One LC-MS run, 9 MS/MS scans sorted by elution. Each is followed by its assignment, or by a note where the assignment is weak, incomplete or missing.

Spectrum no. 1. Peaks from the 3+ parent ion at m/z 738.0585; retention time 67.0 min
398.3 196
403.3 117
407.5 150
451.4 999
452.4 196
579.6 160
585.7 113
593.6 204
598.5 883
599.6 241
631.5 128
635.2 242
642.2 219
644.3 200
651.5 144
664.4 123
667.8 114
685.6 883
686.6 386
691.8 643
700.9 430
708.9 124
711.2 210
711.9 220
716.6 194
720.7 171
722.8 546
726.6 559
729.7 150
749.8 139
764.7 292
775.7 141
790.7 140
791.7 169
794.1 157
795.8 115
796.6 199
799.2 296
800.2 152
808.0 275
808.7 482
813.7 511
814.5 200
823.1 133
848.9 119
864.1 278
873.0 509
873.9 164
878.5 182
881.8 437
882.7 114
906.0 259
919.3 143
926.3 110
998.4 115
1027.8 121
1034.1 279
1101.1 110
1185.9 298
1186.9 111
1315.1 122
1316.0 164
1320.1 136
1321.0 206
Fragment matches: 407.5 y4(2+), 451.4 y1, 452.4 y1 13C, 593.6 b11(2+), 598.5 y2, 599.6 y2 13C, 635.2 b12-H2O(2+), 644.3 b12(2+), 685.6 y3, 686.6 y3 13C, 691.8 b13-H2O(2+), 764.7 b14(2+), 796.6 y4-NH3, 799.2 b15-H2O(2+), 808.0 b15(2+), 813.7 y4, 814.5 y4 13C, 881.8 b16(2+), 1027.8 y6, 1185.9 b11, 1186.9 b11 13C
Candidate sequences:
- VDHTGEYGNLVTIQSFK[+304.2071]	70%

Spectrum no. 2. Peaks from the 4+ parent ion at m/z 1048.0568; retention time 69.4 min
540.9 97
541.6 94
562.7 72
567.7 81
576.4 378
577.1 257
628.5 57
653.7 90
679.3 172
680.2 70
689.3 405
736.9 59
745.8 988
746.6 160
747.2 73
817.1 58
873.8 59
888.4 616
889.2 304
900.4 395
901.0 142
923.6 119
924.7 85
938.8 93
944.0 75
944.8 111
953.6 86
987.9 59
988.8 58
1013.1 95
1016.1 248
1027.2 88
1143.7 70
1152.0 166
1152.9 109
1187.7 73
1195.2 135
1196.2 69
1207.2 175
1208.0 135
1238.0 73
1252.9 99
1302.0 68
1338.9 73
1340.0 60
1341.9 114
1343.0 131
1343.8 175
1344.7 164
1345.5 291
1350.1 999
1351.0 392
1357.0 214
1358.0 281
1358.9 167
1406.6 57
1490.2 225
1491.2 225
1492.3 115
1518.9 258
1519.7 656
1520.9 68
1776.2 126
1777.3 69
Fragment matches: 576.4 b5(2+), 628.5 y6, 653.7 b7(2+), 689.3 b8(2+), 745.8 b9(2+), 888.4 y17(2+), 900.4 b12(2+) or y26(3+), 1152.0 b5, 1152.9 b5 13C, 1187.7 b29(3+), 1195.2 y23(2+), 1252.9 y24(2+), 1350.1 y26(2+), 1358.0 y13, 1358.9 y13 13C, 1406.6 y27(2+), 1490.2 b9, 1491.2 b9 13C, 1518.9 y30(2+), 1776.2 y17, 1777.3 y17 13C
Candidate sequences:
- [+304.2071]-K[+304.2071]QNTAPGALPPDTLAEAQPPSHPPSFN[+0.9840]GEGLEGPR selected as M+2	60%
- [+304.2071]-K[+304.2071]QNTAPGALPPDTLAEAQPPSHPPSFNGEGLEGPR selected as M+3	10%
- [+304.2071]-K[+304.2071]QNTAPGALPPDTLAEAQ[+0.9840]PPSHPPSFNGEGLEGPR selected as M+2	5%
A deamidated peptide is hard to tell from a heavier isotope of the unmodified one.

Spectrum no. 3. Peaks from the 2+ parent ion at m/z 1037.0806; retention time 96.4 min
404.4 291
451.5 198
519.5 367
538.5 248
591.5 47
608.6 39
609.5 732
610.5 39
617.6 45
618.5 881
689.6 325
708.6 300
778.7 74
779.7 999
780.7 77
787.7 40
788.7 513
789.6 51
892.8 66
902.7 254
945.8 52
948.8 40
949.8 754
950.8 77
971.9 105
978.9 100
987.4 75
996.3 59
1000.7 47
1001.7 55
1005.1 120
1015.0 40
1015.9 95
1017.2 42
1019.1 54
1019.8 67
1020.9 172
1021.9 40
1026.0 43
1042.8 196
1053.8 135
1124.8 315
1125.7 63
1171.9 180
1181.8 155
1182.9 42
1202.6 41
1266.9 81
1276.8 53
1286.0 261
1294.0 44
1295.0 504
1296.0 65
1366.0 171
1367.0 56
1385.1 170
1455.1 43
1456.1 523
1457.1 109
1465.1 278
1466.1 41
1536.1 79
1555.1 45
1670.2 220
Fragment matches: 404.4 b1, 451.5 y1, 519.5 b2, 538.5 y2, 591.5 y3-H2O, 609.5 y3, 610.5 y3 13C, 618.5 b3, 689.6 b4, 708.6 y4, 779.7 y5, 780.7 y5 13C, 788.7 b5, 789.6 b5 13C, 892.8 y6, 902.7 b6, 949.8 y7, 950.8 y7 13C, 1020.9 y8, 1021.9 y8 13C, 1053.8 b7, 1124.8 b8, 1125.7 b8 13C, 1171.9 y9, 1181.8 b9, 1182.9 b9 13C, 1266.9 a10, 1276.8 b10-H2O, 1286.0 y10, 1295.0 b10, 1296.0 b10 13C, 1366.0 b11, 1385.1 y11, 1456.1 y12, 1457.1 y12 13C, 1465.1 b12, 1466.1 b12 13C, 1536.1 b13, 1555.1 y13, 1670.2 y14
Candidate sequences:
- [+304.2071]-VDVAVNC[+47.9847]AGIAVASK[+304.2071]	90%
Explained intensity: 86%
Stretches of unproven order: none

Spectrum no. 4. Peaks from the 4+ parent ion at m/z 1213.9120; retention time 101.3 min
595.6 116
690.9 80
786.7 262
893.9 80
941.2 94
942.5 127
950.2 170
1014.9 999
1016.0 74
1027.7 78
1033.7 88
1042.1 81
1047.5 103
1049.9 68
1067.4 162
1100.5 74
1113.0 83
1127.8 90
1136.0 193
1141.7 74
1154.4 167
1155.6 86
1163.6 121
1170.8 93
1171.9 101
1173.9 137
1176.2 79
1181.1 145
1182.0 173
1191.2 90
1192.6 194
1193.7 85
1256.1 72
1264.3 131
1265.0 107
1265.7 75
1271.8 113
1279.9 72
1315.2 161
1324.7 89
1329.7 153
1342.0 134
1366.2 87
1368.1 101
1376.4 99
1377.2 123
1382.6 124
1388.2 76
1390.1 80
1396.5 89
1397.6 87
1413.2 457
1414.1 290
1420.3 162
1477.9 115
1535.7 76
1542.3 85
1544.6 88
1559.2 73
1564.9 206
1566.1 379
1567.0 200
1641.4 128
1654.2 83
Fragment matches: 595.6 y3, 942.5 y21(3+), 1014.9 b16(2+), 1067.4 b24(3+), 1113.0 b18(2+), 1163.6 b19(2+), 1264.3 y18(2+), 1265.7 y30(3+), 1315.2 y19(2+), 1388.2 y33(3+), 1413.2 y21(2+), 1420.3 b34(3+), 1535.7 b23(2+)
Candidate sequences:
- [+304.2071]-AEGEN[+0.9840]RPIATLDLTLEPVTPSQK[+304.2071]EPTSLQTC[+57.0215]ASLSGK[+304.2071]	45%
- [+304.2071]-AEGENRPIATLDLTLEPVTPSQK[+304.2071]EPTSLQTC[+57.0215]ASLSGK[+304.2071] selected as M+1	15%
- [+304.2071]-AEGENRPIATLDLTLEPVTPSQ[+0.9840]K[+304.2071]EPTSLQTC[+57.0215]ASLSGK[+304.2071]	10%

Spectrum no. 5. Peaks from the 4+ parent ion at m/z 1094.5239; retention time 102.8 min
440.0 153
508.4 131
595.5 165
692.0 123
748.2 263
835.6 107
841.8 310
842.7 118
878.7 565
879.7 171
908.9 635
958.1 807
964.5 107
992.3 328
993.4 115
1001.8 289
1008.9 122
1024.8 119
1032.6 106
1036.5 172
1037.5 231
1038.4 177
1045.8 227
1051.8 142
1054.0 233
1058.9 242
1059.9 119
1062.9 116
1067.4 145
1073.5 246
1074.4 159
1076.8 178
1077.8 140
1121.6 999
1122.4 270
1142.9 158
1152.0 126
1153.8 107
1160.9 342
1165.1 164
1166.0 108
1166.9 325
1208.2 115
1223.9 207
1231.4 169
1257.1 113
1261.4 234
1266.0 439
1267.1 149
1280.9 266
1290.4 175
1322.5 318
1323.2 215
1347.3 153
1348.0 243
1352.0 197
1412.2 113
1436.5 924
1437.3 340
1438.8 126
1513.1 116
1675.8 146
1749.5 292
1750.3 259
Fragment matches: 440.0 y5(2+), 508.4 y2, 595.5 y3, 835.6 b4, 841.8 b13(2+), 878.7 y5, 879.7 y5 13C, 1037.5 b6, 1038.4 b6 13C, 1051.8 y23(3+), 1142.9 y26(3+) or b19-H2O(2+), 1165.1 y15(2+), 1223.9 b8, 1266.0 y17(2+), 1280.9 b9, 1348.0 y18(2+), 1412.2 y19(2+), 1438.8 b11, 1513.1 y21(2+), 1675.8 b25(2+), 1749.5 b26(2+)
Candidate sequences:
- [+304.2071]-QC[+57.0215]LEDSDAGASNEYDSSPAAWN[+0.9840]K[+304.2071]EDFPWSGK[+304.2071]	85%
Explained intensity: 29%
Stretches of unproven order: Q1-E4, D5-S6, D7-A8, D15-S16, S17-D25, P27-W28, G30-K31

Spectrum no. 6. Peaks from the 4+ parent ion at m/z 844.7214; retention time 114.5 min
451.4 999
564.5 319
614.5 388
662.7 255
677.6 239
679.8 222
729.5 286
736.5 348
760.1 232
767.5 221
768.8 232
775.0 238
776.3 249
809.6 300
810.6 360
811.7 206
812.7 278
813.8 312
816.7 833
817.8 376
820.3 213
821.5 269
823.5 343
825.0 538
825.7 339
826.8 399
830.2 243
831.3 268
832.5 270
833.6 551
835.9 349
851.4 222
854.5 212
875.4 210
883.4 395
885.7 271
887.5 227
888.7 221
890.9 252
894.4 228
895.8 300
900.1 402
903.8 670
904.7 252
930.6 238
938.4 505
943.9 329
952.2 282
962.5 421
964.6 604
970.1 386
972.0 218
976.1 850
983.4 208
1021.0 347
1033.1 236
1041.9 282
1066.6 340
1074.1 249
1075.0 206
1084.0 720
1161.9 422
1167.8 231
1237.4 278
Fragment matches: 451.4 y1, 614.5 y2, 729.5 y3, 816.7 y4, 817.8 y4 13C, 885.7 b5-H2O, 903.8 b5, 904.7 b5 13C, 1033.1 b13(2+), 1066.6 y14(2+), 1084.0 b14(2+), 1167.8 b16(2+), 1237.4 y17(2+)
Candidate sequences:
- [+304.2071]-EQVLEPMLN[+0.9840]GTDK[+304.2071]TPALISDYK[+304.2071]	50%

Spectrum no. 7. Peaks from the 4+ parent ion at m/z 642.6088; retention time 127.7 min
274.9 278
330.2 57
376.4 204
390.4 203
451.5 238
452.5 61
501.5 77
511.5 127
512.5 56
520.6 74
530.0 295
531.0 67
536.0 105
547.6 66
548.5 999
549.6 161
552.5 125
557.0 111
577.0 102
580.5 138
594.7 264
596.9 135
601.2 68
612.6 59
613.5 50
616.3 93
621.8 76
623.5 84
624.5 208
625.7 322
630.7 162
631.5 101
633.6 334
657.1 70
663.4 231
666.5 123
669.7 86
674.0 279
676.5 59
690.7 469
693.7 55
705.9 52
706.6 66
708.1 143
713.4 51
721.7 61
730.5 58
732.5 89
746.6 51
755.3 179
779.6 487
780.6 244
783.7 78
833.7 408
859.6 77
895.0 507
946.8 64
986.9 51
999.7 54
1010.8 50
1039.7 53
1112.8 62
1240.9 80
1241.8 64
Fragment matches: 274.9 y2(2+), 376.4 a1, 390.4 b4(2+), 451.5 y1, 452.5 y1 13C, 501.5 y6(2+), 530.0 y7(2+), 548.5 y2, 549.6 y2 13C, 577.0 b7(2+), 594.7 y8(2+), 633.6 b8(2+), 666.5 b3, 676.5 y3, 690.7 b9(2+), 708.1 y10(2+), 755.3 b10(2+), 779.6 b4, 780.6 b4 13C, 783.7 b11(2+), 999.7 y15-H2O(2+), 1039.7 b6
Candidate sequences:
- [+304.2071]-VM[+15.9949]DIPYLNLEGPDLQPK[+304.2071] selected as M+1	98%
Explained intensity: 52%
Stretches of unproven order: V1-D3, P5-Y6, P12-L14

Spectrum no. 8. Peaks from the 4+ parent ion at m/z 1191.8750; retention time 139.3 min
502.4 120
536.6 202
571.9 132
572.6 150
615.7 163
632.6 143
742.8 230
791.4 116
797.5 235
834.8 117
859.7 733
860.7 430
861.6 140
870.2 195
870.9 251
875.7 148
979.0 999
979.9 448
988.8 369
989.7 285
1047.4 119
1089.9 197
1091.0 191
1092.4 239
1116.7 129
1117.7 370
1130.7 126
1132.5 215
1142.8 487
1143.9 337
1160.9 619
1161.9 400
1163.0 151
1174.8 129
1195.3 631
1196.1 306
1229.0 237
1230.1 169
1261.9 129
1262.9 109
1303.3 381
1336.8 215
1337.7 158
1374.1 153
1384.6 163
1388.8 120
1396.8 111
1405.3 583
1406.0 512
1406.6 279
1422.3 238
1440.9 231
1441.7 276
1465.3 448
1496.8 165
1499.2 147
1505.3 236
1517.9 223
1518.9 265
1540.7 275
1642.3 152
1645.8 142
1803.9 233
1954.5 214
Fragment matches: 502.4 y4, 615.7 y5, 742.8 b11(2+), 859.7 y7, 860.7 y7 13C, 875.7 b5, 988.8 y8 or b6, 1047.4 y18(2+), 1089.9 b7, 1117.7 y9, 1132.5 y28(3+), 1142.8 b8-H2O, 1143.9 b8-H2O 13C, 1160.9 b8, 1161.9 b8 13C, 1174.8 y10, 1195.3 b17(2+), 1261.9 y11, 1262.9 y11 13C, 1336.8 b20(2+), 1540.7 y25(2+)
Candidate sequences:
- [+304.2071]-VTIQELTAPLLTTAQ[+0.9840]AK[+304.2071]PGETQEEETNSGEEPFIETPR	25%
- [+304.2071]-VTIQELTAPLLTTAQAK[+304.2071]PGETQEEETNSGEEPFIETPR selected as M+1	20%
- [+304.2071]-VTIQ[+0.9840]ELTAPLLTTAQAK[+304.2071]PGETQEEETNSGEEPFIETPR	15%
- [+304.2071]-VTIQELTAPLLTTAQAK[+304.2071]PGETQEEETN[+0.9840]SGEEPFIETPR	10%

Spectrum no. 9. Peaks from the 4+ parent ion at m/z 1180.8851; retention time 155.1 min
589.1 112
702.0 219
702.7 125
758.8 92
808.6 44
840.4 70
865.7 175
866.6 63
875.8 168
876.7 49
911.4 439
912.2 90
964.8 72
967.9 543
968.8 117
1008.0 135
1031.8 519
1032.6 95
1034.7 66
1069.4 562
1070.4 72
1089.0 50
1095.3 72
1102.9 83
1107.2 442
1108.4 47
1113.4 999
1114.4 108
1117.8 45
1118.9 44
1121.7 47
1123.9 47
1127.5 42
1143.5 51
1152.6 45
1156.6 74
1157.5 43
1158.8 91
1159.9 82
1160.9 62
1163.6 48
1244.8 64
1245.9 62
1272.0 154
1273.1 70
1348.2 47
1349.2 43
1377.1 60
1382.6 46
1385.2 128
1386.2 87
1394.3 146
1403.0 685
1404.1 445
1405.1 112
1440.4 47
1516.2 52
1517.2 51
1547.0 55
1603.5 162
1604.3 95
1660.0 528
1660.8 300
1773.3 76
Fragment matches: 589.1 y8(2+), 702.0 y10(2+), 758.8 y11(2+), 865.7 y5, 866.6 y5 13C, 911.4 b14(2+), 964.8 y6, 1382.6 b20(2+), 1403.0 y10, 1404.1 y10 13C, 1547.0 b23(2+), 1603.5 b24(2+), 1660.0 b25(2+)
Candidate sequences:
- [+304.2071]-DQ[+0.9840]M[+15.9949]LPEPISFEAAAIPVAEK[+304.2071]EEALLPEPDVPTDTK[+304.2071]	25%
- [+304.2071]-DQM[+15.9949]LPEPISFEAAAIPVAEK[+304.2071]EEALLPEPDVPTDTK[+304.2071] selected as M+1	10%
A deamidated peptide is hard to tell from a heavier isotope of the unmodified one.

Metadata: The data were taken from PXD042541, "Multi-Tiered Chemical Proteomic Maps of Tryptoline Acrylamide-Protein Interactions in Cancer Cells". Sample origin: Homo sapiens. Human cancer cells treated with alkynylated stereoprobes; labelled proteins enriched and analysed by multiplexed chemoproteomic LC-MS/MS on Orbitrap Fusion/Eclipse. Experimental condition: strain: Ramos; material: cells. Digest: trypsin. Fragment ions were generated by CID. Expect fragment mass errors of up to 0.5 m/z.